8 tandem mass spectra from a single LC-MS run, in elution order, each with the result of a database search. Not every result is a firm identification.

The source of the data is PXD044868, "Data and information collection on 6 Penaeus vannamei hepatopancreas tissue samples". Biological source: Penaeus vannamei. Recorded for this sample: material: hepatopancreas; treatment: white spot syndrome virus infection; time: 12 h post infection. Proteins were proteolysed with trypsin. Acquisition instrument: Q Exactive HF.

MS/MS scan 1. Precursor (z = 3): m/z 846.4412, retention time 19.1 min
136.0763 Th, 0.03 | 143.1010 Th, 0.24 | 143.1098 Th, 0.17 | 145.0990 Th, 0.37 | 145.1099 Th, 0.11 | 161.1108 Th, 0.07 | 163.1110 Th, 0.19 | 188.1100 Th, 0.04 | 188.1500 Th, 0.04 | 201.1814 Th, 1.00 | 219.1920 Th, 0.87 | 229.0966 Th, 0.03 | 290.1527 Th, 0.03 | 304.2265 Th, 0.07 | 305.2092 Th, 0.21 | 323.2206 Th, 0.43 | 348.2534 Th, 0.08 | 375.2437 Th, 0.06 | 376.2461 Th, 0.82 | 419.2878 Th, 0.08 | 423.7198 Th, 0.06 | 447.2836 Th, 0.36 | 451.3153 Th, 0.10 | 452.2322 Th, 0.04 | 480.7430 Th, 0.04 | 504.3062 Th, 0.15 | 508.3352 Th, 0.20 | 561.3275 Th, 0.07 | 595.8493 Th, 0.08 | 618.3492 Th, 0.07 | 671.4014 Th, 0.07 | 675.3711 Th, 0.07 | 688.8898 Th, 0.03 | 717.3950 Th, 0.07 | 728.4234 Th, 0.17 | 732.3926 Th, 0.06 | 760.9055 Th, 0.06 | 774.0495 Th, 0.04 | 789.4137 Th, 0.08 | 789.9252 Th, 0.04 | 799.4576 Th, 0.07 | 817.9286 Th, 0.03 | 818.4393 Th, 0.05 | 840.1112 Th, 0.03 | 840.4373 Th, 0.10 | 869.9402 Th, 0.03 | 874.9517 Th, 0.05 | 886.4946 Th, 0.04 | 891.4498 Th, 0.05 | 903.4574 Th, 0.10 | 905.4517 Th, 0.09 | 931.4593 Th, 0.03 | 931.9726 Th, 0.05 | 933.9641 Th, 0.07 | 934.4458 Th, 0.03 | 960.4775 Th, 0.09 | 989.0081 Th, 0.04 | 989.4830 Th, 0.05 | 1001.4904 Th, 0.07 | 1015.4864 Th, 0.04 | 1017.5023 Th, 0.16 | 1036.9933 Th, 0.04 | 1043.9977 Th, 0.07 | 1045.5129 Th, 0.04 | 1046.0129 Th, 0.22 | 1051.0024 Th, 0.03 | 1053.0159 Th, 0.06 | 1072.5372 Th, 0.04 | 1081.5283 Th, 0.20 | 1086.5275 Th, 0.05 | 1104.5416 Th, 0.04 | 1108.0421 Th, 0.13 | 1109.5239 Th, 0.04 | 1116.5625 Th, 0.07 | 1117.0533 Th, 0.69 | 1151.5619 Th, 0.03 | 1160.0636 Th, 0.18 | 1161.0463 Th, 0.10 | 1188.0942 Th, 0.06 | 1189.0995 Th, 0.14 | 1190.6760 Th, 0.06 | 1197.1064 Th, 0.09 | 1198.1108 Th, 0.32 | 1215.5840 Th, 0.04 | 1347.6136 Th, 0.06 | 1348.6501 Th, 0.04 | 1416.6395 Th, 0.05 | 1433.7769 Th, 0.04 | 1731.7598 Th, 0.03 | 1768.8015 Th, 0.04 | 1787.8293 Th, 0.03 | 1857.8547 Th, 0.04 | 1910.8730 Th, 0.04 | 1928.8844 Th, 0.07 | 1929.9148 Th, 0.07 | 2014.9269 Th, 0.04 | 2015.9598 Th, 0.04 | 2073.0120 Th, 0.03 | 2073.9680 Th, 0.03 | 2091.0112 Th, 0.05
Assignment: no confident match
Precursor neutral mass: 2536.302 Da

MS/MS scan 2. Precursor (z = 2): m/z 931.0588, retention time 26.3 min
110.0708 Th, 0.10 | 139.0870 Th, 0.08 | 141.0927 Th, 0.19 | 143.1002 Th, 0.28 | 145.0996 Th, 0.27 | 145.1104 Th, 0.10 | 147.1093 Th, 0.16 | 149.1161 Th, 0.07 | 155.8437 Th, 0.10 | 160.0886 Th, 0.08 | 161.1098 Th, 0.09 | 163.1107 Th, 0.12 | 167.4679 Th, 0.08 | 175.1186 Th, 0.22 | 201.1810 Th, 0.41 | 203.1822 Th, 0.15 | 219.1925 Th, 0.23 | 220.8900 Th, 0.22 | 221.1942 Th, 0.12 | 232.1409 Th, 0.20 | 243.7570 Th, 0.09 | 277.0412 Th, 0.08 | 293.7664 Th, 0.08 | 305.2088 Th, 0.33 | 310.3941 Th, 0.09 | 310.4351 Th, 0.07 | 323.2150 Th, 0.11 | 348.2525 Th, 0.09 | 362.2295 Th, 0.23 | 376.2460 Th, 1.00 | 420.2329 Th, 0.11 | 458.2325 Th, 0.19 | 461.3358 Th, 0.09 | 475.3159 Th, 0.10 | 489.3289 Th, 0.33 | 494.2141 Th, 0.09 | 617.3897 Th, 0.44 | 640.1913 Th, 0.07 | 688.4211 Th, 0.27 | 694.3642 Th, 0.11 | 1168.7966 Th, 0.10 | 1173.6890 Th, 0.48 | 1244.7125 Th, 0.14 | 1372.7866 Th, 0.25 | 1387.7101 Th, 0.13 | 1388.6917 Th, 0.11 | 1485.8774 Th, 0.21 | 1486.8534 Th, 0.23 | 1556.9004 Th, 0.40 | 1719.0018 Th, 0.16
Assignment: [+304.2054]-AIQAPVSK[+304.2054]PEGR
ID confidence: 99%
Other contenders: nothing close
Protein's organism: Penaeus vannamei | Precursor neutral mass: 1860.103 Da
Marked peaks: 175.1186 y1; 232.1409 y2; 305.2088 tag ion; 348.2525 a1; 376.2460 b1; 458.2325 y4; 461.3358 a2; 489.3289 b2; 617.3897 b3; 688.4211 b4; 1173.6890 y8; 1244.7125 y9; 1372.7866 y10; 1485.8774 y11

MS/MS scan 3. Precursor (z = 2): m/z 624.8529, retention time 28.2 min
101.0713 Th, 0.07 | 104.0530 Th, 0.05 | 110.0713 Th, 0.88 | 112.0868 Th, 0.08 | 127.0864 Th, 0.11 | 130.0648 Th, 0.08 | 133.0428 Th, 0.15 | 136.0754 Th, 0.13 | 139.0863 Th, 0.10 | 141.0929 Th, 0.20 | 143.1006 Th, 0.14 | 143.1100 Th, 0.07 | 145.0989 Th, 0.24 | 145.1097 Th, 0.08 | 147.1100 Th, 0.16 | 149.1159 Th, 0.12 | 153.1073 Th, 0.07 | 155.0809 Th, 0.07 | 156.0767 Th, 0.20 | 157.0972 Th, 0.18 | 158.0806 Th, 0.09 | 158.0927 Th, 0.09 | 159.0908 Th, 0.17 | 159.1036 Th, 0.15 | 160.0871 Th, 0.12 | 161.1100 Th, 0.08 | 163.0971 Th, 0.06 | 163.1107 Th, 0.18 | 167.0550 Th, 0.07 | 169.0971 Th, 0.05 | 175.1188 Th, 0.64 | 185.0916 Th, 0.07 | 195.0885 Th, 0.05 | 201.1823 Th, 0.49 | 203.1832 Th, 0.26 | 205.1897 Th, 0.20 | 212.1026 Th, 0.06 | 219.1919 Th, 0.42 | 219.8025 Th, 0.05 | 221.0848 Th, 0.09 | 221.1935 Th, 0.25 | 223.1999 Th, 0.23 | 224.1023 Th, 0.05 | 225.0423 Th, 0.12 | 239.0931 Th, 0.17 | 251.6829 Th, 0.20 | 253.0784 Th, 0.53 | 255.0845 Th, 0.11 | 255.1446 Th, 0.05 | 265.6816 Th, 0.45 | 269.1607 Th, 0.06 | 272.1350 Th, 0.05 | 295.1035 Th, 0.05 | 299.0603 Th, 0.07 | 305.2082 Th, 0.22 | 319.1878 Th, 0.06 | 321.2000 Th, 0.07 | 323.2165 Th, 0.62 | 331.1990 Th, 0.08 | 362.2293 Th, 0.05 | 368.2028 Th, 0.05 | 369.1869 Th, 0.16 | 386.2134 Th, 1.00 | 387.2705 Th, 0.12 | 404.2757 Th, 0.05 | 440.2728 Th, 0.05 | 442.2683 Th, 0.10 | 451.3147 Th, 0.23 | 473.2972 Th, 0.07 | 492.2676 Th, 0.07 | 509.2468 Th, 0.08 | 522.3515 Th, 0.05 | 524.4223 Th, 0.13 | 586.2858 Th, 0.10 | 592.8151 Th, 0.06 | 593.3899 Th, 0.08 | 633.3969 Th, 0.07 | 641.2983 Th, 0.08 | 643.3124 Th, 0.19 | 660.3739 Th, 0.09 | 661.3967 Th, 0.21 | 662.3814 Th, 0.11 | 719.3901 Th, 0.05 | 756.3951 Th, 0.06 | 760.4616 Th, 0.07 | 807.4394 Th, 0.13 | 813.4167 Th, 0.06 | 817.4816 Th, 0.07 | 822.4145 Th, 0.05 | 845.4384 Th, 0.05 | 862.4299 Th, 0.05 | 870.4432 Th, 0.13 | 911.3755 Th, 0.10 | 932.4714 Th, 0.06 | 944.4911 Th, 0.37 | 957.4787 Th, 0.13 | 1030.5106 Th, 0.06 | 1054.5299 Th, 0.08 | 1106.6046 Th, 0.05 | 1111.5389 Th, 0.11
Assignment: no peptide assigned
Precursor neutral mass: 1247.691 Da

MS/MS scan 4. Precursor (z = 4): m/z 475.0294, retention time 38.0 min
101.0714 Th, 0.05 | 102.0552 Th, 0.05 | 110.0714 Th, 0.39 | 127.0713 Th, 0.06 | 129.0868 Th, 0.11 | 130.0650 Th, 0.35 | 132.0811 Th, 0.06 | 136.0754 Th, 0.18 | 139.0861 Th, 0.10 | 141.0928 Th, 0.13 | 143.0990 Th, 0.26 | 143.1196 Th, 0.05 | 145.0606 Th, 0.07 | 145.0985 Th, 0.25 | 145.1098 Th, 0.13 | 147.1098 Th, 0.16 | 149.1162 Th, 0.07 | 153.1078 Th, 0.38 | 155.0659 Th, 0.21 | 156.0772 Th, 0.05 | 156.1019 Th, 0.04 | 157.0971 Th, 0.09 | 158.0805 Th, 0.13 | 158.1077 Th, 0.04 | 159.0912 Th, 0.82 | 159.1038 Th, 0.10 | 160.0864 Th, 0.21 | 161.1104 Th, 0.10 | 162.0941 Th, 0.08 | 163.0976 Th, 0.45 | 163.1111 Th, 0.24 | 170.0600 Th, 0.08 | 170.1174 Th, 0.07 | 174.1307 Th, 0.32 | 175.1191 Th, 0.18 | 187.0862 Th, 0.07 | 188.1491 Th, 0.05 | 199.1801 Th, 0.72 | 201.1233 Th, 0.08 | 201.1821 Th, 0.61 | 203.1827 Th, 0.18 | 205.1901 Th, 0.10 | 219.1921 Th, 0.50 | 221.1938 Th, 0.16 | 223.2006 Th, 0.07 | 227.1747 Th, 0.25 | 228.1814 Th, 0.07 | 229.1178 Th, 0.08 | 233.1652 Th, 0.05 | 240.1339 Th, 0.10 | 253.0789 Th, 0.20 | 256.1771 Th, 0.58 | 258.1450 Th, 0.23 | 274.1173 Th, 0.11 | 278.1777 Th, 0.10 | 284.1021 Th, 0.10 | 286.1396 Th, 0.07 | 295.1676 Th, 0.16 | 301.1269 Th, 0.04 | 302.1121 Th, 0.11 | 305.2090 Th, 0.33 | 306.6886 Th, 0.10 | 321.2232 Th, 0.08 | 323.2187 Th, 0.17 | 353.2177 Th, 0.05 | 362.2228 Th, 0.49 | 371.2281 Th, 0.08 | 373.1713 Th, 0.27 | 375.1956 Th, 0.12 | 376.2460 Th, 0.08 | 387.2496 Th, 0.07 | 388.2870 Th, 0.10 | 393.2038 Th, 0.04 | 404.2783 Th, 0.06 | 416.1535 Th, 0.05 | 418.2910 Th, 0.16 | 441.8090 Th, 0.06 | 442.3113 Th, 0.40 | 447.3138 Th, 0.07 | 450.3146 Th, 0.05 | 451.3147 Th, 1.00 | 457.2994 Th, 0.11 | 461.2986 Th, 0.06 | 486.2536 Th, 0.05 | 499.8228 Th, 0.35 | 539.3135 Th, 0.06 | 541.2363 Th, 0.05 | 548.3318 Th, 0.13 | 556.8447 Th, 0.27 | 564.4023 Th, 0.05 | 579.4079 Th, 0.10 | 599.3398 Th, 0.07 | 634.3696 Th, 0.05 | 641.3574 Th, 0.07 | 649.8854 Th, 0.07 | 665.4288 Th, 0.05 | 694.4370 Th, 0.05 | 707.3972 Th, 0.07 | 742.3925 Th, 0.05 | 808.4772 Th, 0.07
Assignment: LLSGLDWNDK[+304.2054]K[+304.2054]
ID confidence: 99%
Other contenders: nothing close
Precursor neutral mass: 1896.088 Da
Marked peaks: 159.0912 immonium W; 199.1801 a2; 227.1747 b2; 240.1339 LSG-H2O internal; 258.1450 LSG internal; 286.1396 GLD internal; 305.2090 tag ion; 353.2177 b4-H2O; 371.2281 b4; 373.1713 SGLD internal; 416.1535 DWN internal; 442.3113 y2++; 451.3147 y1; 499.8228 y3++; 548.3318 y4-NH3++; 556.8447 y4++; 599.3398 b6; 649.8854 y5++; 707.3972 y6++

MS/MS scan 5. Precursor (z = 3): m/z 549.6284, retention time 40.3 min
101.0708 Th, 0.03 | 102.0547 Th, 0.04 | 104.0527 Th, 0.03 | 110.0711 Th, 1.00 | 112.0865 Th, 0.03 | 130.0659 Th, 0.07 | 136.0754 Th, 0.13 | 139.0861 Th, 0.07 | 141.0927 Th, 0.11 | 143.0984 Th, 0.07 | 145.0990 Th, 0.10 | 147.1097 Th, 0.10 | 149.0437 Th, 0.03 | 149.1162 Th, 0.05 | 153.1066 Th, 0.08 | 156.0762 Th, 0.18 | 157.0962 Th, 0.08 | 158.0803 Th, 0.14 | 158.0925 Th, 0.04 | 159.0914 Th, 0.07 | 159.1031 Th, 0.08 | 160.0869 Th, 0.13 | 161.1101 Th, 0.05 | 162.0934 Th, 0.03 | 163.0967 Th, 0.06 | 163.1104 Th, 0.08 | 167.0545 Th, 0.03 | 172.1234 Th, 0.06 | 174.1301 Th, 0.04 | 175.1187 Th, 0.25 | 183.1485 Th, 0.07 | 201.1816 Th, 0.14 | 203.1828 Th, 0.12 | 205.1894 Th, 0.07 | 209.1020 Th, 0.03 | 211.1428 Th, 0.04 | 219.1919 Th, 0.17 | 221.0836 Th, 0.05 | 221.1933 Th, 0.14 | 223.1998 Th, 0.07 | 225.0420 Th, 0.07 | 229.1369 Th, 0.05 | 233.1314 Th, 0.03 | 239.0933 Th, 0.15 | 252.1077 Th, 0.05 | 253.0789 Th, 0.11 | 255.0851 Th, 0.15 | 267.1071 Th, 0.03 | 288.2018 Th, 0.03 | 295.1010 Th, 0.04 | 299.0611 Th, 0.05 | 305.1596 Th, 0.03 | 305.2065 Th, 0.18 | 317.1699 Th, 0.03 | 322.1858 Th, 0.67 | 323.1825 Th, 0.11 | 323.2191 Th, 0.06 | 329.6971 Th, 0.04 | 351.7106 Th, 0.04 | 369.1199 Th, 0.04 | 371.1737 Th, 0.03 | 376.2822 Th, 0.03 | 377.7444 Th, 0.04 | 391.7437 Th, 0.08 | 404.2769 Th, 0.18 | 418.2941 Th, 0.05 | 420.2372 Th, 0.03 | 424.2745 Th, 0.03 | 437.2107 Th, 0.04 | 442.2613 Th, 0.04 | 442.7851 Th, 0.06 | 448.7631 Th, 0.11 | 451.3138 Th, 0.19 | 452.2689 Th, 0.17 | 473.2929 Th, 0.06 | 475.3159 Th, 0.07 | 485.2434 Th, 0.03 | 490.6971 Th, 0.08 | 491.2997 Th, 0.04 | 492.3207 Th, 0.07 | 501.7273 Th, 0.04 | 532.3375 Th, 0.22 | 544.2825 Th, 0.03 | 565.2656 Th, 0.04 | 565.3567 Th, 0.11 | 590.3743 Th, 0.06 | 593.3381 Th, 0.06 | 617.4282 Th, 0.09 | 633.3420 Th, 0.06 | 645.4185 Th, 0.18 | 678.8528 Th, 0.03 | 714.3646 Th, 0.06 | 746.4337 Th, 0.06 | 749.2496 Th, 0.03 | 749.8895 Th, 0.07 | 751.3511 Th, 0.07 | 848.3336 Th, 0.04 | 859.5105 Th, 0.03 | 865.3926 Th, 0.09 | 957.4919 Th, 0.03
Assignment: [+304.2054]-VAGLHNWQN[+0.9840]FR
ID confidence: 99%
Other contenders: nothing close
Protein's organism: Penaeus vannamei | Precursor neutral mass: 1645.863 Da
Marked peaks: 101.0708 immonium Q; 110.0711 immonium H; 112.0865 immonium R-NH3; 158.0925 y1-NH3; 159.0914 immonium W; 175.1187 y1; 305.1596 y2-NH3; 322.1858 y2; 376.2822 a1; 391.7437 b5++; 404.2769 b1; 437.2107 y3; 448.7631 b6++; 475.3159 b2; 501.7273 y7++; 532.3375 b3; 565.2656 y4; 617.4282 a4; 645.4185 b4; 751.3511 y5; 865.3926 y6

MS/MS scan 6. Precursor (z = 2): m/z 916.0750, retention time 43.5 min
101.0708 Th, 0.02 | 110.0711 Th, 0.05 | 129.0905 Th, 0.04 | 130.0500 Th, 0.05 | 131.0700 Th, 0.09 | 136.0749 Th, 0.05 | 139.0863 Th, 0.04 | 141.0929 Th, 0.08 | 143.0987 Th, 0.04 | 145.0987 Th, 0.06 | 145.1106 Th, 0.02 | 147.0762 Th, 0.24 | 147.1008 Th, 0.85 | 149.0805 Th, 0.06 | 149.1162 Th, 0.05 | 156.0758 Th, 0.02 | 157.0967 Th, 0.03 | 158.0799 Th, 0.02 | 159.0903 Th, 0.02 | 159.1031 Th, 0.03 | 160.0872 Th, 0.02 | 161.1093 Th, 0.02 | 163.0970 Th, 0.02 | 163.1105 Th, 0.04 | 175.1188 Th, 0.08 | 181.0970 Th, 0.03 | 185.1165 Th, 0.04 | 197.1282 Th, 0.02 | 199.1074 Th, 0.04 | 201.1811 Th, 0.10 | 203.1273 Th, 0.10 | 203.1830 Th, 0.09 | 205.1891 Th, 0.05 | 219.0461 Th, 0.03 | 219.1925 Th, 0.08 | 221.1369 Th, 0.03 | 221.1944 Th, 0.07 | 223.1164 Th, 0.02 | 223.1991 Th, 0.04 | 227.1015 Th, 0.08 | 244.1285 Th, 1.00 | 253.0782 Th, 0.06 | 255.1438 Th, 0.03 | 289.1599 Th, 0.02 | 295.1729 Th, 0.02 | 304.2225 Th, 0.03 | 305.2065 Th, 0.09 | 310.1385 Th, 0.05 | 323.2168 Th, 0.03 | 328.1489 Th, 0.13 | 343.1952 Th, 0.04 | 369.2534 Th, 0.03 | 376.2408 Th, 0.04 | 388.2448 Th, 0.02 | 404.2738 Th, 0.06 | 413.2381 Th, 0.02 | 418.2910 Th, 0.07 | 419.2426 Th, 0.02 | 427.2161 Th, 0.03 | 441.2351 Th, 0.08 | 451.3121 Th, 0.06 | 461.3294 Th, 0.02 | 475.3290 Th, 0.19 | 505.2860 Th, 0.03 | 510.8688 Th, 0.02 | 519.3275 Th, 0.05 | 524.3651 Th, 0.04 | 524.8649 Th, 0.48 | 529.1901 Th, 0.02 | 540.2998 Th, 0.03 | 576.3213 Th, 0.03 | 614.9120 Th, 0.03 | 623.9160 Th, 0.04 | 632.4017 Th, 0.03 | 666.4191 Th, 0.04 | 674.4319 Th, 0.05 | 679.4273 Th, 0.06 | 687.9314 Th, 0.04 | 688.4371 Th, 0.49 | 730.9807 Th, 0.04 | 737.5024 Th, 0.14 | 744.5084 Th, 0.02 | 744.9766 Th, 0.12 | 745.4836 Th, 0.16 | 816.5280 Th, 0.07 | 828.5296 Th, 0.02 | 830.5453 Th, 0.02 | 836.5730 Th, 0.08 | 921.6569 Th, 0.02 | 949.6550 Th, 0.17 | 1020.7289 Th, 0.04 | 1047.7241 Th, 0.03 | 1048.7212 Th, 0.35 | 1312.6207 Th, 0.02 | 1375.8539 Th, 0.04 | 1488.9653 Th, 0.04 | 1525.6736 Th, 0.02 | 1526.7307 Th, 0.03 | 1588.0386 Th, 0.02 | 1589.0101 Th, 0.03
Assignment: [+304.2054]-K[+304.2054]VLVPTEIVPQ
ID confidence: 99%
Other contenders: nothing close
Protein's organism: Penaeus vannamei | Precursor neutral mass: 1830.135 Da
Marked peaks: 101.0708 immonium Q; 130.0500 y1-NH3; 147.0762 y1; 227.1015 y2-NH3; 244.1285 y2; 310.1385 PTE-H2O internal; 328.1489 PTE internal; 343.1952 y3; 427.2161 VPTE internal; 540.2998 PTEIV internal; 614.9120 b6-H2O++; 623.9160 b6++; 679.4273 b7-H2O++; 688.4371 b7++; 737.5024 b1; 744.9766 b8++; 745.4836 b8++ M+1; 836.5730 b2; 921.6569 a3; 949.6550 b3; 1020.7289 a4; 1048.7212 b4; 1375.8539 b7; 1488.9653 b8; 1588.0386 b9

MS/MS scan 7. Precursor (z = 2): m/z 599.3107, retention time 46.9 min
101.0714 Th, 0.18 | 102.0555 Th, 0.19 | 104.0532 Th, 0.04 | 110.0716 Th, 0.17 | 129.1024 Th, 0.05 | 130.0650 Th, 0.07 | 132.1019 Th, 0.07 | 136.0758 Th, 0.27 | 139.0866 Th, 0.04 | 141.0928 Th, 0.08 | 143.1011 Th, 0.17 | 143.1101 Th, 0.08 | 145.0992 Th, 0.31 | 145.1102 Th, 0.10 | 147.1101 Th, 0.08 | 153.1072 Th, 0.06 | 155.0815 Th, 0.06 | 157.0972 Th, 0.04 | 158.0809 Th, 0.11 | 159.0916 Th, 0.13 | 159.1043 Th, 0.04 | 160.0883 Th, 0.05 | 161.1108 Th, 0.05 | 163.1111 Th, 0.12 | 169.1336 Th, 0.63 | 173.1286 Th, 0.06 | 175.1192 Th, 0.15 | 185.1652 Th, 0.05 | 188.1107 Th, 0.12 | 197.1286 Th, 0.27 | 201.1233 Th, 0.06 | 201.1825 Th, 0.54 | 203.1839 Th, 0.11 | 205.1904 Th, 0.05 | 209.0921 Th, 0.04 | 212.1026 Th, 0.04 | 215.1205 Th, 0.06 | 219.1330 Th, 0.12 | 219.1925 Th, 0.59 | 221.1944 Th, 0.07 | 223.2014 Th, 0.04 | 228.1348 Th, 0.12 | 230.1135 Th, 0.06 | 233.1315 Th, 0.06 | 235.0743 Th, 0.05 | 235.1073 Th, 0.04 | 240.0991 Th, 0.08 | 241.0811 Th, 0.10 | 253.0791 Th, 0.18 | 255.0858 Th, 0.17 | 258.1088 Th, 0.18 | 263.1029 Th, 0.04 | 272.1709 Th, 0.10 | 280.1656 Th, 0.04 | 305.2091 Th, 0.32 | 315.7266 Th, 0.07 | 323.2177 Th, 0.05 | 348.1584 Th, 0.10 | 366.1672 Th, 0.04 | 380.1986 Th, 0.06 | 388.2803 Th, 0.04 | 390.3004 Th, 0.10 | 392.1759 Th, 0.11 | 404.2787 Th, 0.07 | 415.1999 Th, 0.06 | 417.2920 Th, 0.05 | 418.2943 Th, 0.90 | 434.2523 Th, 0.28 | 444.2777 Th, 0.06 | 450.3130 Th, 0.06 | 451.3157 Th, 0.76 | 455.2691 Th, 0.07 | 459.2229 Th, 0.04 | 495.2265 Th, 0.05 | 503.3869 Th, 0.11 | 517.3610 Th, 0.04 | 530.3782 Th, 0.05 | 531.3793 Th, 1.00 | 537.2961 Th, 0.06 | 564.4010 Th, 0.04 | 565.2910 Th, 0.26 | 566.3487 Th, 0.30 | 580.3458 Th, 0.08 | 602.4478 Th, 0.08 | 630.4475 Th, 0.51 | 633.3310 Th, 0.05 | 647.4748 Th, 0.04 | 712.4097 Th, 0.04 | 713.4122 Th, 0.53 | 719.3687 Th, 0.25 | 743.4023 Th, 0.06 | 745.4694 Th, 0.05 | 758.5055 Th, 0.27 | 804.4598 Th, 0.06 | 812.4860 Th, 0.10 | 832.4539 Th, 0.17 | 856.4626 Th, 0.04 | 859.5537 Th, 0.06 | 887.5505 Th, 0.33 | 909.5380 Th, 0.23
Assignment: [+304.2054]-EMPGLM[+15.9949]SL
ID confidence: 75%
Other contenders: nothing close
Precursor neutral mass: 1196.607 Da
Marked peaks: 102.0555 immonium E; 104.0532 immonium M; 132.1019 y1; 201.1233 y2-H2O; 219.1330 y2; 305.2091 tag ion; 348.1584 y3-H2O; 366.1672 y3; 434.2523 b1; 537.2961 a2; 565.2910 b2; 633.3310 y6; 719.3687 b4; 804.4598 a5; 832.4539 b5

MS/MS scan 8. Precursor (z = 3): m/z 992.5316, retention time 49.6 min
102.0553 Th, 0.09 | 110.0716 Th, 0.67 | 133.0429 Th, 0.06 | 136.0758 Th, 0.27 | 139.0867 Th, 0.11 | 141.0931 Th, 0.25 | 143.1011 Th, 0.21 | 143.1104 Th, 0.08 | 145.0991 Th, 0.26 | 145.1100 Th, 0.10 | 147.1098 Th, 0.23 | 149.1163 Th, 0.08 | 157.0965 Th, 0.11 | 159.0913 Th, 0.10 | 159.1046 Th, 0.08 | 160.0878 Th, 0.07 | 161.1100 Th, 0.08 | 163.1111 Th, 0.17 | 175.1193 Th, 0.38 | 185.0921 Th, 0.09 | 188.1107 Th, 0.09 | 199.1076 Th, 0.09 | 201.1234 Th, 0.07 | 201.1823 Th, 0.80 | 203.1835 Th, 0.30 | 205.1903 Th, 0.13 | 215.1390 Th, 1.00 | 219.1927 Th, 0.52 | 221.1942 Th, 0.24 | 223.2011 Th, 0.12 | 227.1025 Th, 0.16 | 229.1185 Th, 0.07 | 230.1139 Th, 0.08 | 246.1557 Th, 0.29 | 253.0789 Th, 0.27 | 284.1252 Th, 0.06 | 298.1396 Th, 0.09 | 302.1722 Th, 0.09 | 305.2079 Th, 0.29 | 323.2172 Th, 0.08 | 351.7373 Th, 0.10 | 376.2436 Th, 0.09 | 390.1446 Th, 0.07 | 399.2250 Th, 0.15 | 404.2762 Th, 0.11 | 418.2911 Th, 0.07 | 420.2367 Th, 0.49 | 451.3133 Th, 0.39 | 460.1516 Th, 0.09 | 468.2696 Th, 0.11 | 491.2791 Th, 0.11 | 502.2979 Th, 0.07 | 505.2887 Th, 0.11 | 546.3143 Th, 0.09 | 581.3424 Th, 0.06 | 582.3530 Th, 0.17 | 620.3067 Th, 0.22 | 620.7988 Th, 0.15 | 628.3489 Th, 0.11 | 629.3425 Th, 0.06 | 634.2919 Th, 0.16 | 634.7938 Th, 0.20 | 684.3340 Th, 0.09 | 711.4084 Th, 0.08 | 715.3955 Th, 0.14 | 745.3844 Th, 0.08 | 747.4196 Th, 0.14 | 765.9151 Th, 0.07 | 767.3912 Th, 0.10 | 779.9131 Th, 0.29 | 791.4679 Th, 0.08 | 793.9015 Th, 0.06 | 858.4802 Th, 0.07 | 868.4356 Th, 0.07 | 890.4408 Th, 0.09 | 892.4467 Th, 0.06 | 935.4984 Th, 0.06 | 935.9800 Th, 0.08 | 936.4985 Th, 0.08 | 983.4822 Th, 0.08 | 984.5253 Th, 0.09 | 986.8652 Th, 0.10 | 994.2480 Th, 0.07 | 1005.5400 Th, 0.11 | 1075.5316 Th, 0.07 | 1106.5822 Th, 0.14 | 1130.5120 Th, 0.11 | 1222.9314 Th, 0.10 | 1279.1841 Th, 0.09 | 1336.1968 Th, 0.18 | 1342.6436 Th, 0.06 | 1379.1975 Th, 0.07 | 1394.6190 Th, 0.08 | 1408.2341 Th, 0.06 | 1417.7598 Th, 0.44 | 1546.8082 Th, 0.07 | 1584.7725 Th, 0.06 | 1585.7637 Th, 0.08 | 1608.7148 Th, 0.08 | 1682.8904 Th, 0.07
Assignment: [+304.2054]-DAEFTK[+304.2054]EEPTLTFINEEVVR
ID confidence: 99%
Other contenders: nothing close
Precursor neutral mass: 2974.573 Da
Marked peaks: 102.0553 immonium E; 175.1193 y1; 420.2367 b1; 491.2791 b2; 502.2979 y4; 715.3955 b7++; 745.3844 y6; 767.3912 b4; 779.9131 b8++; 858.4802 y7; 868.4356 b5; 935.4984 b11++; 986.8652 prec-NH3+++; 1005.5400 y8; 1106.5822 y9; 1417.7598 y12; 1546.8082 y13